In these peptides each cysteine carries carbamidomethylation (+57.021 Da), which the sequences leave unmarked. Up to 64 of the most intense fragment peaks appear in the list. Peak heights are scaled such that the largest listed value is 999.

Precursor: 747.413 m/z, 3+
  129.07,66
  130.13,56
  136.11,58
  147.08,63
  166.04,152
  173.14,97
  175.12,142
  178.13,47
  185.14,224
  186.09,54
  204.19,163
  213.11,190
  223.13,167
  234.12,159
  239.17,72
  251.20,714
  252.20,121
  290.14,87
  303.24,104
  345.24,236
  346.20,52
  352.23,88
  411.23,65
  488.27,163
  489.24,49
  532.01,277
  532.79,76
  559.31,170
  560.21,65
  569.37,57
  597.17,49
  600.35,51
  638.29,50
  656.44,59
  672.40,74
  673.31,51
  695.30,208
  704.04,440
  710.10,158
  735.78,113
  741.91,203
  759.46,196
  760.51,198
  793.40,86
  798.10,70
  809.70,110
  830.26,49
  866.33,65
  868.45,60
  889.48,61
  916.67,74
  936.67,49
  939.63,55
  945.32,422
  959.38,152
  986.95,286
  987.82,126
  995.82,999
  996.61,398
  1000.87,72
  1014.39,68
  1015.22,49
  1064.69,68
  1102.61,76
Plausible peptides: {"LHTGTLVLNNDLRHPVDVAR": 0.99}
Modified residues: none
Intensity explained: 43%
Identified fragments: 173.14 (y3^2+), 175.12 (y1), 223.13 (a2), 251.20 (b2), 345.24 (y3), 352.23 (b3), 532.01 (y9^2+ or b10^2+), 559.31 (y5), 560.21 (y5 M+1), 656.44 (y6), 710.10 (y19^3+), 793.40 (y7), 809.70 (y14^2+), 866.33 (y15^2+), 916.67 (y16^2+), 939.63 (b17-H2O^2+), 945.32 (y17^2+), 995.82 (y18^2+)

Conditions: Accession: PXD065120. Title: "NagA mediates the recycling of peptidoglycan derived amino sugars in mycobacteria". The sample originates from Mycolicibacterium smegmatis. The digestion used trypsin. Mass spectrometer used: Orbitrap Fusion. Expect fragment mass errors of up to 0.5 m/z.